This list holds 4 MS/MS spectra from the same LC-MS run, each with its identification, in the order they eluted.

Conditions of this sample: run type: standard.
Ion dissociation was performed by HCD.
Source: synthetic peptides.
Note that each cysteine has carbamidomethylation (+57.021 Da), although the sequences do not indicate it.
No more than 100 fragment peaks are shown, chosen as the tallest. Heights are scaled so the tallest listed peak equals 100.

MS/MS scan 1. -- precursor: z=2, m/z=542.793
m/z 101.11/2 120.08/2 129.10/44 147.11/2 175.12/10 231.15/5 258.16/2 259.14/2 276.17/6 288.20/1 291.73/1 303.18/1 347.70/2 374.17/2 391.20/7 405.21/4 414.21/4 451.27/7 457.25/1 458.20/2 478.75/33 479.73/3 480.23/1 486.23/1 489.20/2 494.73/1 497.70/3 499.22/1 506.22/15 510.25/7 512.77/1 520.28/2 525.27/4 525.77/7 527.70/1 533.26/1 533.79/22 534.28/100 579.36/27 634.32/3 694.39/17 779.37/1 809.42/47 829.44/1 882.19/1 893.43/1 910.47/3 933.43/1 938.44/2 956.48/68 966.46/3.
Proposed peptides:
  KFDDKYLR (99%)
Modifications: none
Chemical formula: C50H77N13O14
Monoisotopic mass: 1083.5713 Da
Annotated peaks: 534.28: precursor-NH3++ | 956.48: y7 | 809.42: y6 | 478.75: y7++ | 579.36: y4 | 533.79: precursor-H2O++ | 694.39: y5 | 506.22: b4 | 175.12: y1 | 391.20: b3 | 451.27: y3 | 276.17: b2 | 405.21: y6++ | 910.47: b7 | 634.32: b5 | 520.28: DKYL internal | 258.16: b2-H2O | 259.14: b2-NH3 | 120.08: F immonium | 101.11: a1 | 489.20: b4-NH3 | 374.17: b3-NH3 | 347.70: y5++ | 288.20: y2 | 779.37: b6-H2O

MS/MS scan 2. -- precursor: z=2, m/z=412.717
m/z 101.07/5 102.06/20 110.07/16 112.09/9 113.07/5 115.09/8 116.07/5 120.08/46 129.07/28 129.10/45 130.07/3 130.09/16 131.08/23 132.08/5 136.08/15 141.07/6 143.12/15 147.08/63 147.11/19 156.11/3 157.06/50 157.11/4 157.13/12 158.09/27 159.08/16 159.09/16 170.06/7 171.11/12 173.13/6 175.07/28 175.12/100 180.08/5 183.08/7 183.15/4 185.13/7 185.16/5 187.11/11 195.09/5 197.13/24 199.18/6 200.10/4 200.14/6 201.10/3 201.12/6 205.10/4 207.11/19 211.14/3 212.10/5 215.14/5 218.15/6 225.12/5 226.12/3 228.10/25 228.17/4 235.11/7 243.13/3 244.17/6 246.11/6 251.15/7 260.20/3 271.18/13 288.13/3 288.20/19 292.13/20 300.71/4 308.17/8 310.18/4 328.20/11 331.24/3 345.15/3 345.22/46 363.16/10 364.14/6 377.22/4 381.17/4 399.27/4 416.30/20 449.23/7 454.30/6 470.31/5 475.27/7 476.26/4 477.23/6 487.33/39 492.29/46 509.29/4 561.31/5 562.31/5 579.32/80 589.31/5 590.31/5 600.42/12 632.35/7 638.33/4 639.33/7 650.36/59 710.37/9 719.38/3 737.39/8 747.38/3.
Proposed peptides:
  SSASFGIR (99%)
Modifications: none
Chemical formula: C35H57N11O12
Monoisotopic mass: 823.4188 Da
Annotated peaks: 175.12: y1 | 579.32: y5 | 147.08: a2 | 650.36: y6 | 157.06: b2-H2O | 120.08: F immonium | 345.22: y3 | 492.29: y4 | 175.07: b2 | 158.09: y1-NH3 | 228.10: b3-H2O | 131.08: SA-CO internal | 292.13: SFG internal | 288.20: y2 | 207.11: SF-CO internal | 159.08: SA internal | 143.12: GI-CO internal | 271.18: y2-NH3 | 171.11: GI internal | 328.20: y3-NH3 | 363.16: ASFG internal | 112.09: R-NH3 immonium | 737.39: y7 | 632.35: y6-H2O | 235.11: SF internal | 475.27: y4-NH3 | 246.11: b3 | 141.07: SA-H2O internal | 561.31: y5-H2O | 205.10: FG internal | 157.11: y1-H2O | 719.38: y7-H2O

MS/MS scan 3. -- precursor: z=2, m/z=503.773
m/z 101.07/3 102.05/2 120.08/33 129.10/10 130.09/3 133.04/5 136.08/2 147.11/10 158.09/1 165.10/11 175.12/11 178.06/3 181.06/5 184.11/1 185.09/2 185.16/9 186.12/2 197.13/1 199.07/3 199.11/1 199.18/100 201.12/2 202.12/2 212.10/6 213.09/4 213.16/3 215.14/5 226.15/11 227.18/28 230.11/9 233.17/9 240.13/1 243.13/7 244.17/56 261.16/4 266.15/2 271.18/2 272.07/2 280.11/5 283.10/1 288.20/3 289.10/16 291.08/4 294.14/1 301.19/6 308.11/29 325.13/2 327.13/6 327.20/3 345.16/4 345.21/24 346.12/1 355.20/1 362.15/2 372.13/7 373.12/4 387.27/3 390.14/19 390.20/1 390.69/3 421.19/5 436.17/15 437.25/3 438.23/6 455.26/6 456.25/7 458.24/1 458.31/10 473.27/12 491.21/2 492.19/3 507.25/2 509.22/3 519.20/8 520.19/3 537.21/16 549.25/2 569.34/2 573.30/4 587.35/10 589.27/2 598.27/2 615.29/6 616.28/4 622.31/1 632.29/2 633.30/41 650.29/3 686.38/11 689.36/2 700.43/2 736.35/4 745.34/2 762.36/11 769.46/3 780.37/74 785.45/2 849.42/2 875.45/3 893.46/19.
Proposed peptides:
  ILFCQTPK (99%)
Modifications: only the fixed ones
Chemical formula: C46H75N11O12S
Monoisotopic mass: 1005.5317 Da
Annotated peaks: 199.18: a2 | 780.37: y6 | 244.17: y2 | 633.30: y5 | 120.08: F immonium | 308.11: FC internal | 227.18: b2 | 345.21: y3 | 893.46: y7 | 390.14: CQT internal | 289.10: CQ internal | 537.21: FCQT internal | 436.17: FCQ internal | 473.27: y4 | 226.15: y2-H2O | 762.36: y6-H2O | 129.10: y1-H2O | 147.11: y1 | 230.11: QT internal | 233.17: LF-CO internal | 456.25: y4-NH3 | 372.13: CQT-H2O internal | 212.10: QT-H2O internal | 615.29: y5-H2O | 455.26: y4-H2O | 421.19: LFC internal | 280.11: FC-CO internal | 133.04: C(cam) immonium | 616.28: y5-NH3 | 261.16: LF internal | 130.09: y1-NH3 | 875.45: y7-H2O | 327.20: y3-H2O | 101.07: Q immonium | 390.69: y6++ | 202.12: QT-CO internal | 549.25: LFCQ internal | 199.11: TP internal

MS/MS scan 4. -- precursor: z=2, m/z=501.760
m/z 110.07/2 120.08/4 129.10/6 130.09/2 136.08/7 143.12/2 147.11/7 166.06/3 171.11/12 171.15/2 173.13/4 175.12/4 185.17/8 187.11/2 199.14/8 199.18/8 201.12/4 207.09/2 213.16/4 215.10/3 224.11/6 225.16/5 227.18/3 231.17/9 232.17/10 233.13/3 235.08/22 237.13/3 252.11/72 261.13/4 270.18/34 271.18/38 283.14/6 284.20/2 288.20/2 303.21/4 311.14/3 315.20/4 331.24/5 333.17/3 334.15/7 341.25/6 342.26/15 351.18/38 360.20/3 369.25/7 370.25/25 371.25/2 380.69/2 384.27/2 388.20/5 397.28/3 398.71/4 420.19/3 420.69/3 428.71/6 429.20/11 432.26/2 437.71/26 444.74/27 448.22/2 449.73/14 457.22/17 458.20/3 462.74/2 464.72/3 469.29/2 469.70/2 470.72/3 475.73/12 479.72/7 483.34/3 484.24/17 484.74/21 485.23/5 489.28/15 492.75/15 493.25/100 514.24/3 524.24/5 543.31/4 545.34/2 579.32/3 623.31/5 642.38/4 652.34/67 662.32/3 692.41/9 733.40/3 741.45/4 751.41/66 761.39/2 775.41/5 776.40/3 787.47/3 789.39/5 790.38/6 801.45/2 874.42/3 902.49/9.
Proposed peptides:
  NHVYGERK (99%)
Modifications: none
Chemical formula: C43H67N15O13
Monoisotopic mass: 1001.5043 Da
Annotated peaks: 493.25: precursor-NH3++ | 252.11: b2 | 652.34: y5 | 751.41: y6 | 351.18: b3 | 444.74: y7++ | 235.08: b2-NH3 | 457.22: HVYG internal | 489.28: y4 | 492.75: precursor-H2O++ | 334.15: b3-NH3 | 136.08: Y immonium | 147.11: y1 | 428.71: b7++ | 129.10: y1-H2O | 224.11: a2 | 303.21: y2 | 514.24: b4 | 237.13: HV internal | 333.17: b3-H2O | 733.40: y6-H2O | 420.19: b7-NH3++ | 110.07: H immonium | 130.09: y1-NH3 | 432.26: y3